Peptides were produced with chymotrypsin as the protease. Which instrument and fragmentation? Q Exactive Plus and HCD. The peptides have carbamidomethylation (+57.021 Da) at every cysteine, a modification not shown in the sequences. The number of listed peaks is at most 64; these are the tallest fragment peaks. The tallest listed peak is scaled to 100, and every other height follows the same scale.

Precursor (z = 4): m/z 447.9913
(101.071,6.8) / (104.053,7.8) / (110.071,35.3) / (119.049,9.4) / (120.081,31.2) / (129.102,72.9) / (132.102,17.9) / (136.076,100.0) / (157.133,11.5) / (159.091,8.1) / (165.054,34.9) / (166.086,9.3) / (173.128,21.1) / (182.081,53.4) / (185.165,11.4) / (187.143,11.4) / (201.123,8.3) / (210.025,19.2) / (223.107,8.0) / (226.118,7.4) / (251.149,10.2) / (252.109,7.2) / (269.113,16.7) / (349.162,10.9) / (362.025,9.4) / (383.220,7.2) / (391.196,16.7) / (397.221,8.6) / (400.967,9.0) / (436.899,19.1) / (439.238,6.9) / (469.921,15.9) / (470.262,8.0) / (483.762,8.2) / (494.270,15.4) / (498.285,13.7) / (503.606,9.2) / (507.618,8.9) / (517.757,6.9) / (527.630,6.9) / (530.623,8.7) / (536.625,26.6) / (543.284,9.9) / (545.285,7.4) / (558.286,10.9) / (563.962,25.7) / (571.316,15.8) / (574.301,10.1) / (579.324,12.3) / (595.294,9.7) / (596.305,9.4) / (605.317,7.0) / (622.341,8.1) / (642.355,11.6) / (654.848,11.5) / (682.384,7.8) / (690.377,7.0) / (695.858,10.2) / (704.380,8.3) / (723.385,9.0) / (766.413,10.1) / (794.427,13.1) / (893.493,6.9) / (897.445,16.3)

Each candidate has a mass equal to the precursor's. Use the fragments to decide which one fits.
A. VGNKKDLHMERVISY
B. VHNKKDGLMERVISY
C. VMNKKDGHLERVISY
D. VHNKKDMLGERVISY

(A)

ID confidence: 0.99
Peaks accounted for: y1 at 182.08 | y2 at 269.11 | y6 at 766.41 | y7 at 897.45 | y8^2 at 517.76 | y9^2 at 574.30 | y11^2 at 695.86 | y14^3 at 563.96 | b6 at 642.36 | b11^2 at 654.85 | b11^3 at 436.90 | b12^2 at 704.38 | b12^3 at 469.92 | b13^3 at 507.62 | b14^3 at 536.63 | a2 at 129.10 | int IS-CO at 173.13 | int IS at 201.12 | int LH at 251.15 | int KDLH at 494.27 | M immonium at 104.05 | H immonium at 110.07 | Y immonium at 136.08